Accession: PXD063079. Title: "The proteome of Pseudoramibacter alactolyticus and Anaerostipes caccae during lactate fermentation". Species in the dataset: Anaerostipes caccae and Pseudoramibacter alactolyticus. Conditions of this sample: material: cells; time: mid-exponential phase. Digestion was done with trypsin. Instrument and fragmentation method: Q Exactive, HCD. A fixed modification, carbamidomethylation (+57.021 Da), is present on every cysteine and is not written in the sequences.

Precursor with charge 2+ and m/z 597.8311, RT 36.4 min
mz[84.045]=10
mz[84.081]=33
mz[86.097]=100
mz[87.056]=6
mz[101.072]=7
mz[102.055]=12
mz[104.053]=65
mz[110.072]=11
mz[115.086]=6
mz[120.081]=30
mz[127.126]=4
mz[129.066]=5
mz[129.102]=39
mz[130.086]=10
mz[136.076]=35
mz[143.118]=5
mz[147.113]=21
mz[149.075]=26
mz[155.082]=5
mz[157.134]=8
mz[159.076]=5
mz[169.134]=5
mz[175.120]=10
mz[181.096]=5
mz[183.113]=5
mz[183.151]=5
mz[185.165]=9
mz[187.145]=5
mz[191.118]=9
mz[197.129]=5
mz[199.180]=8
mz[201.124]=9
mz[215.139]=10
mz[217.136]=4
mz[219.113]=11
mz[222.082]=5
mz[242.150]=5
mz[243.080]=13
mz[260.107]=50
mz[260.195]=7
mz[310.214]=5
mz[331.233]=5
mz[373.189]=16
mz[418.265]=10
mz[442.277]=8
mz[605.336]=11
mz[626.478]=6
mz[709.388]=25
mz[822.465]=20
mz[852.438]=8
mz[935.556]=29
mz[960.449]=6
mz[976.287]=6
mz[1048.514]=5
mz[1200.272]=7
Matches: {"MQLLYQSALK": "99%"}
PTMs: none
Molecular formula: C54H91N13O15S
Calculated mass: 1193.6478 Da
Error: -0.2 ppm
Explained intensity: 64%
Cleavages seen: 7 of 9
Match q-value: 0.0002
Protein: RelA/SpoT domain protein (ANACAC_02585, B0MG75)
Residues: 19-28
Species: Anaerostipes caccae
Order not fixed by the main ion series: M1-Q2, Y5-Q6
Peak identities:
mz[84.045]=10 immonium Q-NH3
mz[84.081]=33 immonium K-NH3
mz[86.097]=100 immonium L/I
mz[87.056]=6 ?
mz[101.072]=7 immonium Q
mz[102.055]=12 ?
mz[104.053]=65 immonium M
mz[110.072]=11 ?
mz[115.086]=6 ?
mz[120.081]=30 ?
mz[127.126]=4 ?
mz[129.066]=5 ?
mz[129.102]=39 y1-H2O
mz[130.086]=10 y1-NH3
mz[136.076]=35 immonium Y
mz[143.118]=5 ?
mz[147.113]=21 y1
mz[149.075]=26 ?
mz[155.082]=5 ?
mz[157.134]=8 ?
mz[159.076]=5 int. SA
mz[169.134]=5 ?
mz[175.120]=10 ?
mz[181.096]=5 ?
mz[183.113]=5 ?
mz[183.151]=5 ?
mz[185.165]=9 ?
mz[187.145]=5 ?
mz[191.118]=9 ?
mz[197.129]=5 ?
mz[199.180]=8 ?
mz[201.124]=9 ?
mz[215.139]=10 ?
mz[217.136]=4 ?
mz[219.113]=11 ?
mz[222.082]=5 ?
mz[242.150]=5 int. QL
mz[243.080]=13 b2-NH3
mz[260.107]=50 b2
mz[260.195]=7 y2
mz[310.214]=5 ?
mz[331.233]=5 y3
mz[373.189]=16 b3
mz[418.265]=10 y4
mz[442.277]=8 ?
mz[605.336]=11 ?
mz[626.478]=6 ?
mz[709.388]=25 y6
mz[822.465]=20 y7
mz[852.438]=8 ?
mz[935.556]=29 y8
mz[960.449]=6 ?
mz[976.287]=6 ?
mz[1048.514]=5 ?
mz[1200.272]=7 ?